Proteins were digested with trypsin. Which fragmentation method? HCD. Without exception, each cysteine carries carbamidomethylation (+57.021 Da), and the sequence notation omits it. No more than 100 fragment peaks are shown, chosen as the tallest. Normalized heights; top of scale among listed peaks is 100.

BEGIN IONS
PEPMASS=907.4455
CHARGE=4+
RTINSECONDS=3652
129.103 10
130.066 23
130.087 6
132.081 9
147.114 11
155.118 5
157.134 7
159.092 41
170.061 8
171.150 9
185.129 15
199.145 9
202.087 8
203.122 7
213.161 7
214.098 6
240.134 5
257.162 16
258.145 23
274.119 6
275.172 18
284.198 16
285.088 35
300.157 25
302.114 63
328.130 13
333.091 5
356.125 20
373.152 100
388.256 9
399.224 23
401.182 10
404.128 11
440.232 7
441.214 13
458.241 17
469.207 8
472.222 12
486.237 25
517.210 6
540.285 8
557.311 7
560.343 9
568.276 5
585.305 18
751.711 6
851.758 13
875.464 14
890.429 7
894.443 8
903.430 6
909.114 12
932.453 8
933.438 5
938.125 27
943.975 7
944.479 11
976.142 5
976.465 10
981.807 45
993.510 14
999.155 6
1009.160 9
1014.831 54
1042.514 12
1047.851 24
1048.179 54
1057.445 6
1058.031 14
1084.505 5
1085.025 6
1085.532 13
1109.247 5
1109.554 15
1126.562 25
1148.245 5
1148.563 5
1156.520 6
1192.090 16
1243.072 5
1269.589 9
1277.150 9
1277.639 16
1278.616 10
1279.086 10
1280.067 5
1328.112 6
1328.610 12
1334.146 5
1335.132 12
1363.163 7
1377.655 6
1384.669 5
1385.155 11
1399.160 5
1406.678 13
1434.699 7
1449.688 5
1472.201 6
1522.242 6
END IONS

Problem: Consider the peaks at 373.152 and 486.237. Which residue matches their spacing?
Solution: A difference of 113.085 is observed; it matches leucine or isoleucine (L/I), residue mass 113.084.

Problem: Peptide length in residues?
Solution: Residue count: 32.

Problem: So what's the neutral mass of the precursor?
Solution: Using (m/z − 1.00728) × 4, the mass is 3625.753 Da.

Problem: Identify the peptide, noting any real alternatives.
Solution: WDALVVMSGDGLMHEVVNGLMERPDWETAIQK (confidence 0.99)

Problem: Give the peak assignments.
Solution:
| m/z | ion |
|---|---|
| 147.114 | y(1) |
| 275.172 | y(2) |
| 388.256 | y(3) |
| 560.343 | y(5) |
| 875.464 | y(7) |
| 458.241 | y(11)+++ |
| 894.443 | y(15)++ |
| 943.975 | y(16)++ |
| 993.510 | y(17)++ |
| 1058.031 | y(18)++ |
| 1126.562 | y(19)++ |
| 1192.090 | y(20)++ |
| 1277.150 | y(22)++ |
| 851.758 | y(22)+++ |
| 1363.163 | y(24)++ |
| 909.114 | y(24)+++ |
| 1406.678 | y(25)++ |
| 938.125 | y(25)+++ |
| 1472.201 | y(26)++ |
| 981.807 | y(26)+++ |
| 1014.831 | y(27)+++ |
| 1047.851 | y(28)+++ |
| 1085.532 | y(29)+++ |
| 302.114 | b(2) |
| 373.152 | b(3) |
| 486.237 | b(4) |
| 585.305 | b(5) |
| 129.103 | y(1)-H2O |
| 130.087 | y(1)-NH3 |
| 257.162 | y(2)-H2O |
| 258.145 | y(2)-NH3 |
| 274.119 | a(2) |
| 557.311 | a(5) |
| 157.134 | int(AL-CO) |
| 171.150 | int(VV-CO) |
| 185.129 | int(AL) |
| 199.145 | int(VV) |
| 213.161 | int(LV) |
| 284.198 | int(ALV) |
| 300.157 | int(DAL) |
| 399.224 | int(DALV) |
| 159.092 | imm W |
| 944.479 | y(16)++ 13C |
| 1048.179 | y(28)+++ 13C |

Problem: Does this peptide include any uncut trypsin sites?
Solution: Missed sites: 0.

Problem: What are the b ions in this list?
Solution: b2, b3, b4 and b5.

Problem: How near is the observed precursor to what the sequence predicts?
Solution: From the calculated m/z, 907.4415, an error of +4.4 ppm follows.